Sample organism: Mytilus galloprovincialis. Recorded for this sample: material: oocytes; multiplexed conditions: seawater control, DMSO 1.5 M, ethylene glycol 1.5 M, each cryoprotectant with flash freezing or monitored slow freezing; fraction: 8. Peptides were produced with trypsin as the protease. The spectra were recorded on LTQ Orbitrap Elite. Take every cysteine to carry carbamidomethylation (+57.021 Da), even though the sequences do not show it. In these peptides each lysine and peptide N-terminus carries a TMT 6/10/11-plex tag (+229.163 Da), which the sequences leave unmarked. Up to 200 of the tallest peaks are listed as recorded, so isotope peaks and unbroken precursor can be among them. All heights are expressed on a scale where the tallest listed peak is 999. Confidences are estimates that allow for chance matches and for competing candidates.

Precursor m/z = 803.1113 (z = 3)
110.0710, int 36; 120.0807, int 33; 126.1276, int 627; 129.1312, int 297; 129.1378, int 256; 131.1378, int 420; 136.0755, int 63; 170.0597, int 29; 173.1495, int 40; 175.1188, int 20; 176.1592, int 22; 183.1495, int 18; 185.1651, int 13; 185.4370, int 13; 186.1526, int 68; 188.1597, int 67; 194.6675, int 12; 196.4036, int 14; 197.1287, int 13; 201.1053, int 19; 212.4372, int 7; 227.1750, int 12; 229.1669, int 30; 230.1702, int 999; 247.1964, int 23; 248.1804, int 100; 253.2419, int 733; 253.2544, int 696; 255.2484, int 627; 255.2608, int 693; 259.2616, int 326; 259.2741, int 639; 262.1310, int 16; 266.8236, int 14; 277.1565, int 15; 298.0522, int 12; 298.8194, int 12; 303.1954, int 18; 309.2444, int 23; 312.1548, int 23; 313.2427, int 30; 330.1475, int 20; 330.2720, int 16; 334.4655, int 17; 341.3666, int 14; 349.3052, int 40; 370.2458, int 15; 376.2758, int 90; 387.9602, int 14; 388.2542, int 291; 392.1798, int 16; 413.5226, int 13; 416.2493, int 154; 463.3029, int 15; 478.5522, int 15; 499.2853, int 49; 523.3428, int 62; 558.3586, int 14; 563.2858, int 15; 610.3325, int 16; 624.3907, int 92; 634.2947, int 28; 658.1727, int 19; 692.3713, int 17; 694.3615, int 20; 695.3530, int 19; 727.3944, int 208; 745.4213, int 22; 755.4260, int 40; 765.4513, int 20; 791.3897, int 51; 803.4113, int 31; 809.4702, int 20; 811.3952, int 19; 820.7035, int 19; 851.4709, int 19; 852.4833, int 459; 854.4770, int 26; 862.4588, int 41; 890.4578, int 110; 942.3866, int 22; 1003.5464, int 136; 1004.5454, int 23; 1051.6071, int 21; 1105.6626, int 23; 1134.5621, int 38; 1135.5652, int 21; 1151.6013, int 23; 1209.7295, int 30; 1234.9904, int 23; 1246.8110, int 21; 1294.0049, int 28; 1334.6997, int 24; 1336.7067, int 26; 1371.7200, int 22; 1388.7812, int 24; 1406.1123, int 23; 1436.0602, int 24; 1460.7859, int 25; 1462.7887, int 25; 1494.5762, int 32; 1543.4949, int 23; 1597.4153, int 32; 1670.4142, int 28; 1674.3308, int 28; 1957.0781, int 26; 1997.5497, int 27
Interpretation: WM(+15.99)LDYLMKPMTFK - confident
PTMs: oxidation on M2 | Cleavages seen: 9 of 12 | Source protein: Vitellogenin (MGAL_10B083961, A0A8B6F3S5) | Protein positions: 107-119 | Taxon: Mytilus galloprovincialis | Order taken from the database: L3-D4, Y5-M7
What each peak is:
ion	m/z
y1	376.2758
y2	523.3428
y3	624.3907
y4	755.4260
y5	852.4833
y6	1209.7295
b1	416.2493
b2	563.2858
b4	791.3897
b2-CH4SO	499.2853
b4-CH4SO	727.3944
b5-CH4SO	890.4578
b6-CH4SO	1003.5464
a1	388.2542
imm(F)	120.0807
imm(Y)	136.0755
cleaved tag	230.1702
reporter	126.1276
reporter	129.1312
reporter	129.1378
reporter	131.1378
b6-CH4SO 13C	1004.5454